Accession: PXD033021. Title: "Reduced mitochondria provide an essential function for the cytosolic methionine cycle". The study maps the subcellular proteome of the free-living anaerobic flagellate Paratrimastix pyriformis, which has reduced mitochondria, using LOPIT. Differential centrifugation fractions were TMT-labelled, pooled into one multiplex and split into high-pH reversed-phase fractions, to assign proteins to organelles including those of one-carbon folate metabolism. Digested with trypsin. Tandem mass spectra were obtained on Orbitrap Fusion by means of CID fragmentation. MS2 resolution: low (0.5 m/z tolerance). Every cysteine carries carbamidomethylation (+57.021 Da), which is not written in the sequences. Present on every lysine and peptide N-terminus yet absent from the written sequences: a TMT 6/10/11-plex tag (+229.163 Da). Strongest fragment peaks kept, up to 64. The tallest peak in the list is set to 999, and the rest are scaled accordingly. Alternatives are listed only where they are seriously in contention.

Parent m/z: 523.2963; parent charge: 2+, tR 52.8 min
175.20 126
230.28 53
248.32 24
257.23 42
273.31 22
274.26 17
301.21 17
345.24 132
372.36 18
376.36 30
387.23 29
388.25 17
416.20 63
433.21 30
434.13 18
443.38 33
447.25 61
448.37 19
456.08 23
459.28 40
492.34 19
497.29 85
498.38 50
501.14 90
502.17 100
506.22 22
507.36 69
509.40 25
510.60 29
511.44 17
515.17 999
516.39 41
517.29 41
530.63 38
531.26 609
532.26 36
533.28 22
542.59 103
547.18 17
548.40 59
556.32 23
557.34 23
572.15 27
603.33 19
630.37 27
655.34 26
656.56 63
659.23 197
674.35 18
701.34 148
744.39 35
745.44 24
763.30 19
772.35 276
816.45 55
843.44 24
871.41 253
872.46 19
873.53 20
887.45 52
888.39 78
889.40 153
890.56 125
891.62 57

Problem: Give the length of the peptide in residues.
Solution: Number of residues: 7.

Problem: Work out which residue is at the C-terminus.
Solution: Arginine, written R.

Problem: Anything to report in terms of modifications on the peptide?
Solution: None.

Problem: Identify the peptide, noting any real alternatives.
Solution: DADQIVR (prob. 99%)

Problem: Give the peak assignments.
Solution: 515.17 -> y4, 531.26 -> b3, 772.35 -> b5, 871.41 -> b6, 659.23 -> b4, 701.34 -> y6, 345.24 -> b1, 175.20 -> y1, 497.29 -> y4-18, 416.20 -> b2, 532.26 -> b3 13C, 744.39 -> a5, 387.23 -> y3, 630.37 -> y5, 843.44 -> a6, 872.46 -> b6 13C